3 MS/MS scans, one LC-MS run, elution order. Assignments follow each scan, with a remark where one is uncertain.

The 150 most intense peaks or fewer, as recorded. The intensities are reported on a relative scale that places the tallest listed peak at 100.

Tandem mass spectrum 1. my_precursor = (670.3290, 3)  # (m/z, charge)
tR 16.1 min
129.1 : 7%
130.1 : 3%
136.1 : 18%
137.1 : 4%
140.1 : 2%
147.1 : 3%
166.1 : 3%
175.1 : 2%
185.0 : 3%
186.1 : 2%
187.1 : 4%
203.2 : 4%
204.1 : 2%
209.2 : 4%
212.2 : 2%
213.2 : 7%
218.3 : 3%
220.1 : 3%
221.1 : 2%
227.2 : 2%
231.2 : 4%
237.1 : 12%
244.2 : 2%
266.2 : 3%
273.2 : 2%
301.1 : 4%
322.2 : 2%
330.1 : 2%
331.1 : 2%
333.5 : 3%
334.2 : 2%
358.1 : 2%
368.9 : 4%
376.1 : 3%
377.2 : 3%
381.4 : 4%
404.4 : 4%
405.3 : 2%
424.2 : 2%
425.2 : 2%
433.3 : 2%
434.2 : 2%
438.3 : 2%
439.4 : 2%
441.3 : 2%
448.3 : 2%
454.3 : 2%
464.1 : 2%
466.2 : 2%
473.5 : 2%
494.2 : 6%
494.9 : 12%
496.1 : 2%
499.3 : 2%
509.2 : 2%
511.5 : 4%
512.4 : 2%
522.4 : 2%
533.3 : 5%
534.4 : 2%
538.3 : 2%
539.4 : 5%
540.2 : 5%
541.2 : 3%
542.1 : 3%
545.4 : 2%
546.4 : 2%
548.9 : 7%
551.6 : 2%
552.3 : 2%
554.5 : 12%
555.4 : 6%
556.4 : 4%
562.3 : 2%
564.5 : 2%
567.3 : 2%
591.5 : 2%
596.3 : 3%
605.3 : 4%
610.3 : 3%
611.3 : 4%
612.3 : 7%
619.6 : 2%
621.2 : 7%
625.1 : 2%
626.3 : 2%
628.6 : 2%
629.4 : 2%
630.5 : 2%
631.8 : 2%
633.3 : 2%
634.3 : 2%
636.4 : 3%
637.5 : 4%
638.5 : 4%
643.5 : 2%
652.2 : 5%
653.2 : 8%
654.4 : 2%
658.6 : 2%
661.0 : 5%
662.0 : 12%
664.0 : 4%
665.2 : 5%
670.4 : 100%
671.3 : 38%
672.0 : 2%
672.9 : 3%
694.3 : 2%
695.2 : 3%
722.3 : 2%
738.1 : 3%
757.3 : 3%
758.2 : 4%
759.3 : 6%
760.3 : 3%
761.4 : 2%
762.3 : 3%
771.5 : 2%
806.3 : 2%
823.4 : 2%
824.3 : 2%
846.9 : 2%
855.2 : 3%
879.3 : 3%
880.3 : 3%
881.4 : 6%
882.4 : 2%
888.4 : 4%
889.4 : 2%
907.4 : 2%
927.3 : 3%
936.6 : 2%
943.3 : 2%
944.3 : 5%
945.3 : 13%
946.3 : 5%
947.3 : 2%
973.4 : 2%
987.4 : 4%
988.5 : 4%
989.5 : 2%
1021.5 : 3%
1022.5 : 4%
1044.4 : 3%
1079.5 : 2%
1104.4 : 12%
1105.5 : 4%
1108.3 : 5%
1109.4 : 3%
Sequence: HYQHVAAVDPEKAQQ[+0.9840]MR, possible, 45%; or HYQHVAAVDPEKAQ[+0.9840]QMR, unlikely, 35%
The doubt is over which residue is modified.
Protein match: Amyloid beta precursor like protein 1 (APLP1, P51693)
Location: 430-446
Marked peaks, taking the likeliest candidate: 136.1 [Imm-Y]; 175.1 [y1]; 301.1 [b2]; 494.9 [y8^2]; 511.5 [b9^2]; 552.3 [y9^2]; 634.3 [y5]; 637.5 [y11^2]; 665.2 [b5]; 672.9 [y12^2]; 762.3 [y6]; 855.2 [y15^2]; 936.6 [y16^2]; 1021.5 [b9]

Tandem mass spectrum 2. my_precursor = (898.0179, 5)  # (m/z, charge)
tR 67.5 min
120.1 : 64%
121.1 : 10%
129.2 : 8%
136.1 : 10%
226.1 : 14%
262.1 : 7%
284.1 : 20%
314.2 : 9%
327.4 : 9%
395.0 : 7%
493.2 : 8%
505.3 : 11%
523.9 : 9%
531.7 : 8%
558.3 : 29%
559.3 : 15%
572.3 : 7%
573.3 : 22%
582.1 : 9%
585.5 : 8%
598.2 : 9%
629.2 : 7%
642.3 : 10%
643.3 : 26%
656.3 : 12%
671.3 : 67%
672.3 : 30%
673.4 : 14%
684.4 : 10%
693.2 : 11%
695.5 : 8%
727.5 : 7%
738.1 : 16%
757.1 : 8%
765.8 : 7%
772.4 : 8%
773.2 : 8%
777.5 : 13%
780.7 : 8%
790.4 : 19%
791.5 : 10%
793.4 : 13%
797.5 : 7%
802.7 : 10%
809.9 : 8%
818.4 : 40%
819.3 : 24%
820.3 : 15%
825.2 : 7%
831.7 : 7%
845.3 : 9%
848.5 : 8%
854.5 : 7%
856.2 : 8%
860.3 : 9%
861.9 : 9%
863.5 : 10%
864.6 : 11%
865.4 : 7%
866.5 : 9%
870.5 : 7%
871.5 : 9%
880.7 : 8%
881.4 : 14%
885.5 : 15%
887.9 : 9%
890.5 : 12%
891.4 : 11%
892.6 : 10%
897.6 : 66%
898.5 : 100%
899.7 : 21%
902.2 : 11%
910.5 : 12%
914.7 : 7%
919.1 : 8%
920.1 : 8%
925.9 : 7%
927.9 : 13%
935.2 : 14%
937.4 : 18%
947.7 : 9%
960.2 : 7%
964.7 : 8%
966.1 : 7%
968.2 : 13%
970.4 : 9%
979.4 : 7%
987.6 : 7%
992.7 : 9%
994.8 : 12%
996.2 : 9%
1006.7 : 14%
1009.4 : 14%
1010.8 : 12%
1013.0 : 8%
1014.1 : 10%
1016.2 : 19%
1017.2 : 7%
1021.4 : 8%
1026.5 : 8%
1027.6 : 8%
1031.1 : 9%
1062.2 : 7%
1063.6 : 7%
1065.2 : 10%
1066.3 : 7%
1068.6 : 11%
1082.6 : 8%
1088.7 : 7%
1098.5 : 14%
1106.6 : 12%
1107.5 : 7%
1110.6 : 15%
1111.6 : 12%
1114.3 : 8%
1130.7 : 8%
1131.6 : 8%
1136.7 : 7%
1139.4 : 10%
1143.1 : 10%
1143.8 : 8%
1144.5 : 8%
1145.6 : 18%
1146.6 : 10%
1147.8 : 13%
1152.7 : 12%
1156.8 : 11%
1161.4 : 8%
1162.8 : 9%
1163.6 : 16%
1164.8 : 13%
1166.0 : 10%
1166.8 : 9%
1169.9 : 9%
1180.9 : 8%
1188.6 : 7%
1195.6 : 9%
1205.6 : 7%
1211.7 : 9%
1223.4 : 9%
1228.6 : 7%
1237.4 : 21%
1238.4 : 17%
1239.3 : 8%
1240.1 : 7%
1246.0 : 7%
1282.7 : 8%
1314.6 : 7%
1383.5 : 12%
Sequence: RDTANLFPQTSLTLHMWPDTEGTFNVEC[+57.0215]LTTDHYTGGMK as its M+1 isotope, likely, 75%; or RDTANLFPQ[+0.9840]TSLTLHMWPDTEGTFNVEC[+57.0215]LTTDHYTGGMK, unlikely, 5%
A deamidated peptide is hard to tell from a heavier isotope of the unmodified one.
Marked peaks, taking the likeliest candidate: 120.1 [Imm-F]; 136.1 [Imm-Y]; 493.2 [y5]; 558.3 [b5]; 643.3 [a6]; 656.3 [y6]; 671.3 [b6]; 672.3 [b6 iso1]; 793.4 [y7]; 818.4 [b7]; 819.3 [b7 iso1]; 1009.4 [y9]; 1110.6 [y10]; 1111.6 [y10 iso1]; 1144.5 [b10]; 1163.6 [b20^2]; 1188.6 [y21^2]; 1237.4 [y22^2]; 1383.5 [y12]

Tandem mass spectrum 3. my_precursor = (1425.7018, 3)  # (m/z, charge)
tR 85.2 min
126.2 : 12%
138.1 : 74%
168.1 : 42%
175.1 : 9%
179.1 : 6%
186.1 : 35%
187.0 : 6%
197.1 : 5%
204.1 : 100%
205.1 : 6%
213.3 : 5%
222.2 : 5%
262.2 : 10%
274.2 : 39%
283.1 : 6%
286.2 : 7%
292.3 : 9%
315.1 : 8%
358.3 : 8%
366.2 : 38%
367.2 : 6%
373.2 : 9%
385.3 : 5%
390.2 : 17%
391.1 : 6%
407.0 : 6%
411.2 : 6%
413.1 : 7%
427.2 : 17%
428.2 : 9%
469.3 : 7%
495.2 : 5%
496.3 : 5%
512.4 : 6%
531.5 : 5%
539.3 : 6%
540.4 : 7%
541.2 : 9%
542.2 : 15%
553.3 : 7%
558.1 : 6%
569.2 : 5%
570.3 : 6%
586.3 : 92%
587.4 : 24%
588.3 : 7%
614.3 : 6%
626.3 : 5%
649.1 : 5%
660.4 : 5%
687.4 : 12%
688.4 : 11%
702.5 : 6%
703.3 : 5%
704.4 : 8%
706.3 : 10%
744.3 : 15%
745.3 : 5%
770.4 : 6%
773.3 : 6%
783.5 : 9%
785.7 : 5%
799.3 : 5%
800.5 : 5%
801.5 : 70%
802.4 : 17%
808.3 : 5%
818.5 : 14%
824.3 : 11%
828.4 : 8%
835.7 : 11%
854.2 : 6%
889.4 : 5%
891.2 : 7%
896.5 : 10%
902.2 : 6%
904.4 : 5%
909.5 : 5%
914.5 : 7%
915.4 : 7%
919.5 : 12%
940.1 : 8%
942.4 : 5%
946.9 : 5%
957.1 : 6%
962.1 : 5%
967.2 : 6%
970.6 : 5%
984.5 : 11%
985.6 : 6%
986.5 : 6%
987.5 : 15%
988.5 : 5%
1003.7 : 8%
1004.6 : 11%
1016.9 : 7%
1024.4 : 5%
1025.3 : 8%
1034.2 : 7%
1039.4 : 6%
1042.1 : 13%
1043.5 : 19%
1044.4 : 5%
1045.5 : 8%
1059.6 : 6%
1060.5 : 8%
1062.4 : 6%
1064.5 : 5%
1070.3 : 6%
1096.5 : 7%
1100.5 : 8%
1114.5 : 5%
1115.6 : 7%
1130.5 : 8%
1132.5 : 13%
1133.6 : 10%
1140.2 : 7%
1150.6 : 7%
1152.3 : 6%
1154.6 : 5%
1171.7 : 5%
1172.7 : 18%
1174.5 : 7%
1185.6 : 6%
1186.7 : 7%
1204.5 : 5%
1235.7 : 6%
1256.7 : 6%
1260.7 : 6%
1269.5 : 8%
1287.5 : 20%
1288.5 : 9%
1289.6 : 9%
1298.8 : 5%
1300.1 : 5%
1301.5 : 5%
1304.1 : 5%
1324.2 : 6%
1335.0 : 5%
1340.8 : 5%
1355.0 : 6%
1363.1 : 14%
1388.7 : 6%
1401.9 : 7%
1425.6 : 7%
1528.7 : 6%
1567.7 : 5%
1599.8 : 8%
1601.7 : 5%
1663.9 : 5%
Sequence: QGQ[+0.9840]IIYNWQGAQSTQDEVAASAILTAQLDEELGGTPVQSR as its M+1 isotope, probable, 85%
Matched intensity: 35%
Protein match: Gelsolin (GSN, P06396)
Location: 486-525
Stretches of unproven order: Q1-G2, G10-A11, S13-A22, I23-T25, Q27-D29, P36-V37
Marked peaks: 168.1 [b2-H2O]; 175.1 [y1]; 186.1 [b2]; 262.2 [y2]; 315.1 [b3]; 373.2 [y3-NH3 or y7^2]; 390.2 [y3]; 391.1 [y3 iso1]; 541.2 [b5]; 569.2 [y5-NH3]; 586.3 [y5]; 587.4 [y5 iso1]; 687.4 [y6]; 704.4 [b6]; 744.3 [y7]; 745.3 [y7 iso1]; 801.5 [y8]; 802.4 [y8 iso1]; 818.5 [b7]; 896.5 [y9-H2O]; 914.5 [y9]; 986.5 [b8-H2O]; 1004.6 [b8]; 1043.5 [y10]; 1044.4 [y10 iso1]; 1132.5 [b9]; 1133.6 [b9 iso1]; 1172.7 [y11]; 1174.5 [b22^2]; 1260.7 [b11]; 1287.5 [y12 or b24^2]; 1388.7 [b12]; 1528.7 [y14]; 1599.8 [y15]

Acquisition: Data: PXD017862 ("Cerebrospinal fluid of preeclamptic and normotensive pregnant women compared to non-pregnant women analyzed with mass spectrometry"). Sample: Homo sapiens. Sample details: material: cerebrospinal fluid; clinical group: non-pregnant. Proteins were proteolysed with trypsin. The instrument was Orbitrap Fusion Lumos, and the fragmentation method was HCD. MS2 resolution: low (0.5 m/z tolerance).